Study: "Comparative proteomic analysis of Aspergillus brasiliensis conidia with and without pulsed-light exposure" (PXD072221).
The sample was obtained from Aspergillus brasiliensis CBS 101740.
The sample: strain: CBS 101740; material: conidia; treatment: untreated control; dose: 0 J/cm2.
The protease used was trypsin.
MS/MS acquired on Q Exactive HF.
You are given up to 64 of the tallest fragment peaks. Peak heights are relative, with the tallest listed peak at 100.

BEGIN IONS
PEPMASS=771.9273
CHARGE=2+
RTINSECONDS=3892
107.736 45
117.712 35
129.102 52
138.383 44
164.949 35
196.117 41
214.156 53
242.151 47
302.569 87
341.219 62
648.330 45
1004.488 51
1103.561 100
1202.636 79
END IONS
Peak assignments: 1103.561 -> y10, 1202.636 -> y11, 341.219 -> b3, 214.156 -> a2, 1004.488 -> y9, 242.151 -> b2, 648.330 -> y6
Ranking:
* QLVVVNELSTDIGR [90%]
Monoisotopic mass: 1541.8413 Da | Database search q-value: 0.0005 | Protein's organism: Aspergillus brasiliensis | Neutral mass: 1541.840 Da | Order taken from the database: Q1-L2, N6-L8, S9-R14